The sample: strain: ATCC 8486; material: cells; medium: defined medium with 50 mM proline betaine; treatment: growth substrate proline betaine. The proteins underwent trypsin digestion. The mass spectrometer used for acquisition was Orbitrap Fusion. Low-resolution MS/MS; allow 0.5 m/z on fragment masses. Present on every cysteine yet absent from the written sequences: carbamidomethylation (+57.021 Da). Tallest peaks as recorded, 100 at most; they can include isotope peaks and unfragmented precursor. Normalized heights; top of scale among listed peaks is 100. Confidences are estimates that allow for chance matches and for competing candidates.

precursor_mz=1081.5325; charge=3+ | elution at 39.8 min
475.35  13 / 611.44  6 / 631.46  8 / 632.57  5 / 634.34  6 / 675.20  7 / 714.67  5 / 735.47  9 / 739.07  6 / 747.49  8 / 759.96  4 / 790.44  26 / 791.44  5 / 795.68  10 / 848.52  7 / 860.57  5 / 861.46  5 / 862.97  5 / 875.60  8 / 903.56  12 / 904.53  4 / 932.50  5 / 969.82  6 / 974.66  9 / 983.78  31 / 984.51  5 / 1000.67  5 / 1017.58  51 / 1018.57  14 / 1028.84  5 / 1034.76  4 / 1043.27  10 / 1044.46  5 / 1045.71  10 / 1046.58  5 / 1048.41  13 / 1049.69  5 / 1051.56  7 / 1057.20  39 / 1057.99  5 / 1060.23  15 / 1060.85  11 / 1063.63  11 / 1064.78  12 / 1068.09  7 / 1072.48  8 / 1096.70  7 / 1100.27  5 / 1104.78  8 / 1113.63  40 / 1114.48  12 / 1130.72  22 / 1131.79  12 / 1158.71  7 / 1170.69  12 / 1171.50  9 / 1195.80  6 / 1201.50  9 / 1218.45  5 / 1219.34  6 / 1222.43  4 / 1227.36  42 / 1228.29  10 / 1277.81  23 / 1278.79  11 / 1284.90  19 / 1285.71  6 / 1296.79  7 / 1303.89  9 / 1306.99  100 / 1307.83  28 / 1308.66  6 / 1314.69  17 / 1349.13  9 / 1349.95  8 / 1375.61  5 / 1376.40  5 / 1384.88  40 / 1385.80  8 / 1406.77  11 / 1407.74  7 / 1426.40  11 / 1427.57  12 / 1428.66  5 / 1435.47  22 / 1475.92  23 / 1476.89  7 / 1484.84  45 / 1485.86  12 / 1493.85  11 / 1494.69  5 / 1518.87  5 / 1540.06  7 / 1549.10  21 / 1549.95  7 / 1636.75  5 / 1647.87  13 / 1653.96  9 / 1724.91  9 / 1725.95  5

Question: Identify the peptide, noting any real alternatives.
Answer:
* IPGEHNVLNALSCIACSEFLNIDEATVQK | very strong

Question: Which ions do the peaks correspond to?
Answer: 475.35 [y4], 747.49 [b7], 759.96 [b14++], 790.44 [y7], 791.44 [y7 iso1], 795.68 [b15++], 860.57 [b8], 862.97 [y15++], 875.60 [b16++], 903.56 [y8], 904.53 [y8 iso1], 974.66 [b9 or b18-H2O++], 983.78 [b18++], 1017.58 [y9], 1018.57 [y9 iso1], 1043.27 [y18++], 1045.71 [b10], 1046.58 [b10 iso1], 1057.20 [b19++], 1104.78 [b20-H2O++], 1113.63 [b20++], 1130.72 [y10 or a11], 1158.71 [b11], 1170.69 [b21++], 1227.36 [b22++], 1277.81 [y11], 1278.79 [y11 iso1], 1284.90 [b23++], 1349.13 [b24++], 1384.88 [b25++], 1406.77 [y12], 1407.74 [y12 iso1], 1426.40 [b26-H2O++], 1435.47 [b26++], 1484.84 [b27++], 1493.85 [y13], 1494.69 [y13 iso1], 1518.87 [b14], 1549.10 [b28++], 1653.96 [y14], 1724.91 [y15], 1725.95 [y15 iso1]

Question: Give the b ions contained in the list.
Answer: b7, b8, b10, b11, b14, b15, b16, b18, b19, b20, b21, b22, b23, b24, b25, b26, b27 and b28.

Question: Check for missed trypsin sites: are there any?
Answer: Zero.